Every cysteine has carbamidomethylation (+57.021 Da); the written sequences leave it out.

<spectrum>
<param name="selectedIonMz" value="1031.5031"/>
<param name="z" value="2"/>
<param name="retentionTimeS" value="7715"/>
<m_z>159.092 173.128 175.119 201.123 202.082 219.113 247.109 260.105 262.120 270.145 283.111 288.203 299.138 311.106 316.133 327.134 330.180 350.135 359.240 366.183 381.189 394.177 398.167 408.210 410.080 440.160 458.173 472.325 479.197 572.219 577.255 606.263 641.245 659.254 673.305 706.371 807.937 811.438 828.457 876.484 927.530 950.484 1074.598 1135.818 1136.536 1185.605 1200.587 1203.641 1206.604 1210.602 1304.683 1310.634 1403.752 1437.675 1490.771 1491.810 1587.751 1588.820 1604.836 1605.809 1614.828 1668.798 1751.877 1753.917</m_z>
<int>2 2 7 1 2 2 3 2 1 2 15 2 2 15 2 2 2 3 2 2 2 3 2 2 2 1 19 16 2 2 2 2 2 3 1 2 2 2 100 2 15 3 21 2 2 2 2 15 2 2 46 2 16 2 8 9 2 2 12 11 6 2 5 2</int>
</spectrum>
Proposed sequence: M[Oxidation]YFNSVTEFVPGSDLALR
Probability: 99%
Lower-ranked matches: -
Mods: oxidation on M1 | Chemical formula: C93H140N22O29S | Calculated mass: 2060.9877 Da | Precursor mass error: +1.9 ppm | Share of listed intensity explained: 78% | Bond coverage: 13 of 17 | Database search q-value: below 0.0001 | Protein match: Penicillin-binding protein activator (B9G79_00370, A0A1Z3N3S5) | Residues: 145-162 | Taxon: Bdellovibrio bacteriovorus | Order not shown by the fragments: M1-Y2, P11-D14
Peak labels:
175.119,y1
288.203,y2
359.240,y3
472.325,y4
828.457,y8
927.530,y9
1074.598,y10
1203.641,y11
1304.683,y12
1403.752,y13
1490.771,y14
1604.836,y15
1751.877,y16
311.106,b2
458.173,b3
572.219,b4
659.254,b5
811.438,y8-NH3
247.109,b2-CH4SO
394.177,b3-CH4SO
440.160,b3-H2O
641.245,b5-H2O
283.111,a2
173.128,int(VT-CO)
201.123,int(VT)
202.082,int(NS)
262.120,int(FN)

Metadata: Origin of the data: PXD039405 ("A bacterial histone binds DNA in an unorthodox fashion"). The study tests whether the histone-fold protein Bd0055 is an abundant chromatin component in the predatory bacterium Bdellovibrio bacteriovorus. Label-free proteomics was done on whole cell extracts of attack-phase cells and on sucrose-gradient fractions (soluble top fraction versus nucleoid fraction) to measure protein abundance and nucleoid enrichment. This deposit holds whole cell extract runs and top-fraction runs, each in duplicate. Conditions of this sample: organism: Bdellovibrio bacteriovorus; material: cells; extract: whole cell extract; method: Q Exactive, HCD, 120 min gradient. The peptides come from proteins digested with trypsin. Ions fragmented via HCD.